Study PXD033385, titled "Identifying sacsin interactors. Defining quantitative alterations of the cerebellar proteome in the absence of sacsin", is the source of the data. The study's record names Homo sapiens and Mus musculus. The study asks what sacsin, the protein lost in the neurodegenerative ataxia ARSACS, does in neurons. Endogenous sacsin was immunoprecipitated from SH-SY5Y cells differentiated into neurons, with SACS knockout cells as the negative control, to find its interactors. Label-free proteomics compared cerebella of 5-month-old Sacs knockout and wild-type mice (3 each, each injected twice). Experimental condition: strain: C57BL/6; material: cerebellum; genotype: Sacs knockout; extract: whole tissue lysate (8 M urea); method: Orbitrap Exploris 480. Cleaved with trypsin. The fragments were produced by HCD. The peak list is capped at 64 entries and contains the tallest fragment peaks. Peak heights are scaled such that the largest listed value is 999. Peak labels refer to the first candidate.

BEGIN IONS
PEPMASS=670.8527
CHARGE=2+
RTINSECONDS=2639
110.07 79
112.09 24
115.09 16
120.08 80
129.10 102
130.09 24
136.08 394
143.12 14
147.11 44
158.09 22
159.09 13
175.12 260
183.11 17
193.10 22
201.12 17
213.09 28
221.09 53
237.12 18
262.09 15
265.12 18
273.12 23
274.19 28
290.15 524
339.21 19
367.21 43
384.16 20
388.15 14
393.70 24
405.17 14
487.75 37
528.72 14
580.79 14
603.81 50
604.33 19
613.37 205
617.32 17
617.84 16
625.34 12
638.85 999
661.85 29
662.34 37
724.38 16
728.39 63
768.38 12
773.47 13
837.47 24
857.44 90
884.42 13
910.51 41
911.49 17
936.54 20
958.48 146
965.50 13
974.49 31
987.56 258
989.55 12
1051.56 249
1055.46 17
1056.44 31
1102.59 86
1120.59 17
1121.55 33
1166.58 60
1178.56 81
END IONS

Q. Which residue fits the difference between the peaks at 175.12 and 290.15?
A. Taking the difference yields 115.03, in agreement with aspartate (D), residue mass 115.03.

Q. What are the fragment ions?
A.
y1 +R	175.12
y2 +D	290.15
y3 +D	405.17
y5 +LV	617.32
y8 +PM[Oxidation]L	974.49
y8^2+	487.75
b3 +[Gln->pyro-Glu]-QVR	367.21
b6 +PM[Oxidation]L	724.38
b7 +L	837.47
b8 +V	936.54
b9 +D	1051.56
b10 +D	1166.58
y1-NH3	158.09
y2-NH3	273.12
y3-NH3	388.15
y8-CH4SO	910.51
b2-H2O	193.10
b7-CH4SO	773.47
b9-CH4SO	987.56
b10-CH4SO	1102.59
a2	183.11
a3	339.21
prec-CH4SO^2+	638.85
prec-H2O^2+	661.85
prec-NH3^2+	662.34
imm. R-NH3	112.09

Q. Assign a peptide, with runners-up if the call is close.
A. [Gln->pyro-Glu]-QVRPM[Oxidation]LLVDDR - 99%
Probable co-eluting peptide: YGYTEDPLEVR (2+), giving b2 221.09, y2 274.19, b3 384.16, y5 613.37, y6 728.39, y7 857.44, y8 958.48, y9 1121.55, y10 1178.56